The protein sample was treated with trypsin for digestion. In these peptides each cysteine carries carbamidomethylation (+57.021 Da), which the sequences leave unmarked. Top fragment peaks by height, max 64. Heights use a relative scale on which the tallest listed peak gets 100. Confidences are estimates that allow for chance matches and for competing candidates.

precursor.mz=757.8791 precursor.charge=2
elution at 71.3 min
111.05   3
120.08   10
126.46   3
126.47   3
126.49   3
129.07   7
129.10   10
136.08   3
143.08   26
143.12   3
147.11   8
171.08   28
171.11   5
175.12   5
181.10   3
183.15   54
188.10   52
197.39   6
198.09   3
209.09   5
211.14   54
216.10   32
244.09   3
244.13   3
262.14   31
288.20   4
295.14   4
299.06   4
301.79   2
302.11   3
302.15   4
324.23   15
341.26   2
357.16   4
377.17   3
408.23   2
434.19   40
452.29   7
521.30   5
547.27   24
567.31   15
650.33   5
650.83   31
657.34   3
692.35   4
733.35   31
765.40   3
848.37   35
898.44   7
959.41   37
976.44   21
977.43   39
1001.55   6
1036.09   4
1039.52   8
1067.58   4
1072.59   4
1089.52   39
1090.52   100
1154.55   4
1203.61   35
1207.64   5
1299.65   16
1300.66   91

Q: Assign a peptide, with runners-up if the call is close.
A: NTPLLQDWLGDDK, 99%

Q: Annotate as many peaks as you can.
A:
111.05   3 n/a
120.08   10 n/a
126.46   3 n/a
126.47   3 n/a
126.49   3 n/a
129.07   7 n/a
129.10   10 y1-H2O
136.08   3 n/a
143.08   26 n/a
143.12   3 n/a
147.11   8 y1
171.08   28 n/a
171.11   5 n/a
175.12   5 n/a
181.10   3 n/a
183.15   54 n/a
188.10   52 a2
197.39   6 n/a
198.09   3 b2-H2O
209.09   5 n/a
211.14   54 n/a
216.10   32 b2
244.09   3 n/a
244.13   3 y2-H2O
262.14   31 y2
288.20   4 n/a
295.14   4 b3-H2O
299.06   4 n/a
301.79   2 n/a
302.11   3 n/a
302.15   4 n/a
324.23   15 int PLL
341.26   2 n/a
357.16   4 n/a
377.17   3 y3
408.23   2 b4-H2O
434.19   40 y4
452.29   7 int PLLQ
521.30   5 b5-H2O
547.27   24 y5
567.31   15 int PLLQD
650.33   5 y11++
650.83   31 n/a
657.34   3 n/a
692.35   4 y12-NH3++
733.35   31 y6
765.40   3 n/a
848.37   35 y7
898.44   7 n/a
959.41   37 y8-NH3
976.44   21 y8
977.43   39 n/a
1001.55   6 n/a
1036.09   4 n/a
1039.52   8 n/a
1067.58   4 n/a
1072.59   4 n/a
1089.52   39 y9
1090.52   100 n/a
1154.55   4 n/a
1203.61   35 n/a
1207.64   5 n/a
1299.65   16 y11
1300.66   91 n/a

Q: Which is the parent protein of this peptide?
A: Uncharacterized protein (SMACR_05988, A0A8S8ZXA1), residues 197 to 209.

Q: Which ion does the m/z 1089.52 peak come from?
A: mz=1089.52; ion=y9; description=the last 9 residues (LQDWLGDDK), charge 1+

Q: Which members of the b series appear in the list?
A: b2.

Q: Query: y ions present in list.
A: y1, y2, y3, y4, y5, y6, y7, y8, y9 and y11.